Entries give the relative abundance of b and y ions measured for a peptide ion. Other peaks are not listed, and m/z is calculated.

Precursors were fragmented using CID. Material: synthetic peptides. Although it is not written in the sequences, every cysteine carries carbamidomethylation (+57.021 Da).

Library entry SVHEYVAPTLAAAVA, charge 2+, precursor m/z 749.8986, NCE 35
584.80 | 30 = b11²⁺,
620.32 | 150 = b12²⁺,
655.84 | 750 = b13²⁺,
705.37 | 1000 = b14²⁺,
713.42 | 30 = y8,
715.34 | 40 = b6,
784.46 | 20 = y9,
786.38 | 40 = b7,
1097.56 | 10 = b10,
1168.60 | 20 = b11,
1239.64 | 20 = b12,
1310.67 | 30 = b13

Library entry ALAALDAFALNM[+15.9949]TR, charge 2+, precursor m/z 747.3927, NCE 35
256.17 | 40 = b3,
276.17 | 90 = y2,
327.20 | 70 = b4,
423.20 | 120 = y3,
440.29 | 90 = b5,
527.75 | 20 = y9²⁺,
537.24 | 1000 = y4,
555.31 | 90 = b6,
619.81 | 60 = y11²⁺,
626.35 | 200 = b7,
650.33 | 450 = y5,
655.33 | 60 = y12²⁺,
711.87 | 20 = y13²⁺,
721.37 | 540 = y6,
773.42 | 310 = b8,
844.46 | 490 = b9,
868.43 | 380 = y7,
939.47 | 240 = y8,
957.54 | 640 = b10,
1054.50 | 360 = y9,
1071.58 | 110 = b11,
1167.58 | 90 = y10,
1218.62 | 140 = b12,
1238.62 | 30 = y11,
1319.67 | 150 = b13

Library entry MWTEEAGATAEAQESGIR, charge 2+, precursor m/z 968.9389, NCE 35
318.13 | 40 = b2,
345.22 | 70 = y3,
419.17 | 30 = b3,
432.26 | 160 = y4,
548.22 | 40 = b4,
561.30 | 230 = y5,
630.81 | 20 = y13²⁺,
677.26 | 90 = b5,
689.36 | 310 = y6,
748.30 | 250 = b6,
759.86 | 20 = y15²⁺,
760.39 | 560 = y7,
805.32 | 100 = b7,
810.38 | 170 = y16²⁺,
876.36 | 390 = b8,
889.44 | 730 = y8,
903.42 | 30 = y17²⁺,
960.47 | 860 = y9,
977.40 | 50 = b9,
1048.44 | 140 = b10,
1061.52 | 1000 = y10,
1132.56 | 280 = y11,
1177.48 | 240 = b11,
1189.58 | 880 = y12,
1248.52 | 160 = b12,
1260.62 | 430 = y13,
1376.58 | 130 = b13,
1389.66 | 160 = y14,
1505.62 | 120 = b14,
1518.70 | 80 = y15,
1592.65 | 80 = b15,
1619.75 | 70 = y16,
1762.76 | 100 = b17

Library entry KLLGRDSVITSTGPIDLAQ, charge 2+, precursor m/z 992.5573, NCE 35
355.27 | 50 = b3,
446.22 | 50 = y4,
568.39 | 50 = b5,
636.37 | 50 = b12²⁺,
656.36 | 75 = y6,
683.42 | 225 = b6,
713.38 | 75 = y7,
769.95 | 175 = b15²⁺,
770.45 | 300 = b7,
786.92 | 50 = y15²⁺,
814.43 | 125 = y8,
815.43 | 75 = y16²⁺,
827.46 | 675 = b16²⁺,
869.52 | 275 = b8,
871.97 | 75 = y17²⁺,
884.00 | 450 = b17²⁺,
901.46 | 325 = y9,
919.52 | 1000 = b18²⁺,
928.51 | 375 = y18²⁺,
982.60 | 500 = b9,
1002.51 | 50 = y10,
1083.65 | 200 = b10,
1115.59 | 100 = y11,
1170.68 | 100 = b11,
1214.66 | 50 = y12,
1271.73 | 175 = b12,
1301.69 | 50 = y13,
1328.75 | 125 = b13,
1538.89 | 75 = b15,
1629.84 | 50 = y16

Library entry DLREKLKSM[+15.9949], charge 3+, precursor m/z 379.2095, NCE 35
166.05 | 125 = y1,
229.12 | 83 = b2,
247.64 | 167 = y4²⁺,
253.09 | 208 = y2,
311.68 | 208 = y5²⁺,
321.68 | 83 = b5²⁺,
385.22 | 167 = b3,
442.27 | 458 = b7²⁺,
454.26 | 625 = y7²⁺,
485.79 | 208 = b8²⁺,
494.26 | 1000 = y4,
510.80 | 83 = y8²⁺,
514.26 | 208 = b4,
642.36 | 167 = b5

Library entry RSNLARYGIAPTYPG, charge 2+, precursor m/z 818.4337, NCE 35
336.16 | 110 = y3,
358.18 | 40 = b3,
437.20 | 10 = y4,
459.75 | 50 = b8²⁺,
471.27 | 40 = b4,
516.29 | 80 = b9²⁺,
534.26 | 190 = y5,
542.30 | 90 = b5,
551.81 | 260 = b10²⁺,
583.30 | 20 = y11²⁺,
600.34 | 70 = b11²⁺,
605.29 | 80 = y6,
639.85 | 60 = y12²⁺,
650.86 | 280 = b12²⁺,
696.87 | 70 = y13²⁺,
698.41 | 100 = b6,
718.38 | 1000 = y7,
732.39 | 740 = b13²⁺,
740.38 | 20 = y14²⁺,
775.40 | 60 = y8,
780.92 | 170 = b14²⁺,
861.47 | 30 = b7,
918.49 | 40 = b8,
938.46 | 40 = y9,
1031.57 | 30 = b9,
1094.56 | 60 = y10,
1102.61 | 100 = b10,
1165.60 | 100 = y11,
1278.68 | 80 = y12,
1300.71 | 20 = b12,
1392.73 | 50 = y13,
1463.78 | 10 = b13,
1479.76 | 220 = y14

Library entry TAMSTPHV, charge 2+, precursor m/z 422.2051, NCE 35
173.09 | 370 = b2,
255.15 | 30 = y2,
304.13 | 90 = b3,
336.16 | 280 = y6²⁺,
352.20 | 80 = y3,
363.67 | 140 = b7²⁺,
371.68 | 30 = y7²⁺,
391.16 | 70 = b4,
453.25 | 80 = y4,
492.21 | 10 = b5,
540.28 | 440 = y5,
671.32 | 1000 = y6,
726.32 | 40 = b7,
742.36 | 20 = y7

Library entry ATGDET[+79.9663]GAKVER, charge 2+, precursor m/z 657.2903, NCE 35
230.11 | 20 = b3,
304.16 | 160 = y2,
345.14 | 140 = b4,
403.23 | 460 = y3,
420.70 | 30 = y7²⁺,
456.18 | 120 = b9²⁺,
474.18 | 170 = b5,
485.22 | 310 = y8²⁺,
505.71 | 20 = b10²⁺,
531.32 | 440 = y4,
542.74 | 530 = y9²⁺,
570.23 | 180 = b11²⁺,
571.25 | 1000 = y10²⁺,
602.36 | 190 = y5,
621.77 | 810 = y11²⁺,
659.38 | 20 = y6,
712.22 | 40 = b7,
783.26 | 50 = b8,
840.40 | 110 = y7,
911.35 | 100 = b9,
969.44 | 180 = y8,
1010.42 | 80 = b10,
1084.47 | 40 = y9,
1139.46 | 90 = b11,
1141.49 | 90 = y10

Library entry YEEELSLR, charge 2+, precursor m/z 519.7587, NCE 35
175.12 | 60 = y1,
244.66 | 10 = y4²⁺,
288.20 | 360 = y2,
373.71 | 10 = y6²⁺,
375.24 | 10 = y3,
422.16 | 10 = b3,
438.23 | 490 = y7²⁺,
488.32 | 400 = y4,
551.20 | 800 = b4,
664.28 | 10 = b5,
751.31 | 1000 = b6,
864.40 | 210 = b7,
875.45 | 10 = y7

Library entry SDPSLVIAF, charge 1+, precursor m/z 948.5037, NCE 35
449.28 | 10 = y4,
500.24 | 20 = b5,
599.30 | 260 = b6,
712.39 | 670 = b7,
746.44 | 90 = y7,
783.42 | 1000 = b8

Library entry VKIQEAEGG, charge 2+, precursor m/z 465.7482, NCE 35
133.06 | 62 = y2,
228.17 | 375 = b2,
235.16 | 62 = b4²⁺,
262.10 | 281 = y3,
299.68 | 31 = b5²⁺,
333.14 | 344 = y4,
335.20 | 438 = b6²⁺,
341.25 | 188 = b3,
399.72 | 188 = b7²⁺,
416.21 | 125 = y8²⁺,
428.23 | 812 = b8²⁺,
590.24 | 219 = y6,
598.36 | 469 = b5,
669.39 | 531 = b6,
703.33 | 750 = y7,
798.44 | 1000 = b7,
831.42 | 62 = y8,
855.46 | 31 = b8

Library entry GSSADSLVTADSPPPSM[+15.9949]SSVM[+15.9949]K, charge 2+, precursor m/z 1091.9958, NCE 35
393.22 | 20 = y3,
418.16 | 60 = b5,
480.25 | 60 = y4,
505.19 | 20 = b6,
567.28 | 160 = y5,
618.27 | 120 = b7,
683.30 | 20 = y13²⁺,
714.32 | 60 = y6,
717.34 | 320 = b8,
783.36 | 60 = y15²⁺,
801.35 | 100 = y7,
818.39 | 200 = b9,
883.42 | 100 = y17²⁺,
889.43 | 280 = b10,
898.40 | 180 = y8,
940.93 | 40 = y18²⁺,
976.45 | 40 = y19²⁺,
995.45 | 500 = y9,
1004.45 | 380 = b11,
1019.97 | 40 = y20²⁺,
1063.48 | 20 = y21²⁺,
1179.54 | 960 = y11,
1188.54 | 160 = b13,
1285.59 | 40 = b14,
1294.57 | 740 = y12,
1365.60 | 500 = y13,
1466.65 | 1000 = y14,
1469.68 | 40 = b16,
1565.72 | 280 = y15,
1616.71 | 120 = b17,
1678.80 | 40 = y16,
1703.74 | 40 = b18,
1765.83 | 20 = y17,
1889.84 | 80 = b20